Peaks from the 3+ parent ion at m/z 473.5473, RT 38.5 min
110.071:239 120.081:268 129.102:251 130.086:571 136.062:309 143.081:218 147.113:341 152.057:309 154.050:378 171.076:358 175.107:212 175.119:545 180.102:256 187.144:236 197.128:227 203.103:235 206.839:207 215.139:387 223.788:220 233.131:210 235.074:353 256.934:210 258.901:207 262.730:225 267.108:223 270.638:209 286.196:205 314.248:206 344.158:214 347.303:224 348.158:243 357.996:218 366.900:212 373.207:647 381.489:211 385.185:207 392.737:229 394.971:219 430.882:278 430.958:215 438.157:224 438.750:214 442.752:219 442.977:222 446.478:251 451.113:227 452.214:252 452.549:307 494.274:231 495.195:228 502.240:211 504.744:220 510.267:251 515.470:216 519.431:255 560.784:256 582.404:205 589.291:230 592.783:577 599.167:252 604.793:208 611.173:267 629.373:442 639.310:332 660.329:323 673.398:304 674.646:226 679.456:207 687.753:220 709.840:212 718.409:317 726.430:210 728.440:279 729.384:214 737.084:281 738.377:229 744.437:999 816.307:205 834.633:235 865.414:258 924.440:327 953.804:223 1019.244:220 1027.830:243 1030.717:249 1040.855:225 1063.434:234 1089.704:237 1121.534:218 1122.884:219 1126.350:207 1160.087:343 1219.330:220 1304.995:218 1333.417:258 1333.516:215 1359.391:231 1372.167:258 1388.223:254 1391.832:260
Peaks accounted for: 110.071 is imm(H) | 129.102 is y1-H2O+ | 130.086 is y1-NH3+ | 147.113 is y1+ | 171.076 is b2-CH4SO+ | 235.074 is b2+ | 348.158 is b3+ | 373.207 is y3+ | 452.214 is precursor-CH4SO+++ | 452.549 is precursor-CH4SO+++ isotope | 495.195 is b4+ | 510.267 is y4+ | 560.784 is y10-CH4SO++ | 592.783 is y10++ | 639.310 is y5+ | 738.377 is y6+ | 924.440 is y8+
Interpretation: SM[+15.9949]LM[+15.9949]DAVEHPEK (99%)
Elemental formula: C58H95N15O22S2
Calculated mass: 1417.6218 Da
Cleavages seen: 8 of 11
Neutral mass: 1417.620 Da
Residues whose order the peaks leave open: S1-M2, D5-A6, P10-E11

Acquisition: Origin (species): Chlamydomonas reinhardtii. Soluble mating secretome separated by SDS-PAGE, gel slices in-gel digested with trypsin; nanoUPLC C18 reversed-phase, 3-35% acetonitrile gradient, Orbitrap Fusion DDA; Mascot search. Recorded for this sample: material: soluble secretome of mating gametes; extract: SDS-PAGE gel slice, tryptic digest. The digestion used trypsin. The instrument was Orbitrap Fusion.